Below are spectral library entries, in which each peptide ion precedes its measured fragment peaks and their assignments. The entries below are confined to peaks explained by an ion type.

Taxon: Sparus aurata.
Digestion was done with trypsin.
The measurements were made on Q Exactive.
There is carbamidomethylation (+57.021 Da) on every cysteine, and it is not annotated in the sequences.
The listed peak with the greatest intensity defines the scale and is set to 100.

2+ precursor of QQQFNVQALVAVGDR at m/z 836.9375
120.080 82 immonium F
175.118 76 y_1
239.113 40 b_2-H2O
240.097 69 b_2-NH3
257.123 40 b_2
347.166 48 y_3
367.171 21 b_3-H2O
368.155 78 b_3-NH3
385.182 18 b_3
446.234 24 y_4
517.271 65 y_5
616.339 32 y_6
629.267 19 b_5-NH3
728.334 42 b_6-NH3
729.423 34 y_7
800.463 56 y_8
827.935 86 p-H2O++
928.518 100 y_9
1027.587 41 y_10
1141.629 64 y_11
1288.693 57 y_12
1416.758 49 y_13
Conf.: fairly high, 90%

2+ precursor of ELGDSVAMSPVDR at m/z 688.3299
102.055 20 a_1
104.053 5 immonium M
175.118 49 y_1
215.138 63 a_2
225.122 28 b_2-H2O
240.133 11 int. SVA-H2O
242.076 15 int. GDS-H2O
243.133 11 b_2
258.143 8 int. SVA
260.086 14 int. GDS
282.143 6 b_3-H2O
286.138 5 int. LGD
300.155 4 b_3
397.170 16 b_4-H2O
469.238 8 y_4-NH3
484.201 17 b_5-H2O
486.265 25 y_4
573.296 44 y_5
704.336 43 y_6
775.373 100 y_7
874.442 24 y_8
961.473 23 y_9
1076.498 7 y_10
1133.520 28 y_11
Conf.: high, 99%

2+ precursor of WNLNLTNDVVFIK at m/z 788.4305
120.081 23 immonium F
129.102 19 y_1-H2O
130.086 22 y_1-NH3
147.113 35 y_1
159.091 100 immonium W
200.139 19 int. NL-CO
215.139 12 int. LT
228.134 23 int. NL
260.196 19 y_2
284.103 80 b_2-NH3
301.129 69 b_2
331.125 14 int. TND
407.265 27 y_3
506.334 30 y_4
511.229 25 b_4-NH3
605.399 16 y_5
935.518 52 y_8
1048.599 23 y_9
1162.646 23 y_10
1275.726 19 y_11
Conf.: high, 99%